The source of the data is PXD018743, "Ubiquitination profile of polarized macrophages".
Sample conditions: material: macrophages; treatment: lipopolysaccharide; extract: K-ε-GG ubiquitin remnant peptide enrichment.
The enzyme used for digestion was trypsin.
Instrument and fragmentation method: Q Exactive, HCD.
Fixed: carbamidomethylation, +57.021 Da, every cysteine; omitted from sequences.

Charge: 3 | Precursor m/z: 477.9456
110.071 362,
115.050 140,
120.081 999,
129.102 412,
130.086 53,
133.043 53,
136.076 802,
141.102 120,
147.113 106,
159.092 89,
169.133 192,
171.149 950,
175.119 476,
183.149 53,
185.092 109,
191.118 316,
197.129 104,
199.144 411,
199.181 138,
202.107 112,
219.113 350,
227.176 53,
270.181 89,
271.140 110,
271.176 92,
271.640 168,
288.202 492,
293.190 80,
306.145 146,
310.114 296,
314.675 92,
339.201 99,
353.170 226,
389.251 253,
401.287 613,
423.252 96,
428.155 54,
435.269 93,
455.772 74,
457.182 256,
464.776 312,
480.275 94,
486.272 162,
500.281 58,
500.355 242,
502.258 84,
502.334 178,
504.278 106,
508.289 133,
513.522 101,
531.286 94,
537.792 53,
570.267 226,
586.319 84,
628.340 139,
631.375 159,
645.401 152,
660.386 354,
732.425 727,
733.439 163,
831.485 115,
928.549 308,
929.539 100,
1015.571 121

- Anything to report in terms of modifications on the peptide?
  Yep: a diglycine remnant of ubiquitin on K11.

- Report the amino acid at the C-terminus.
  The residue is lysine (K).

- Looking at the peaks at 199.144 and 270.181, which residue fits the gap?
  The step is 71.037; alanine (A) has residue mass 71.037 and matches it.

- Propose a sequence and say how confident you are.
  1. VVAFSPVTELK[+114.0429]K (prob. 0.99)

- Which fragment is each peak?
  y1 = 147.113; y2 = 389.251; y3 = 502.334; y4 = 631.375; y5 = 732.425; y6 = 831.485; y7 = 928.549; y7^2 = 464.776; y8 = 1015.571; y8^2 = 508.289; b2 = 199.144; b3 = 270.181; b5 = 504.278; y1-H2O = 129.102; y1-NH3 = 130.086; y7-H2O^2 = 455.772; b5-H2O = 486.272; a2 = 171.149; int. AFS = 306.145; int. TELK[+114.0429] = 586.319; immonium F = 120.081

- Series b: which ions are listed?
  b2, b3 and b5.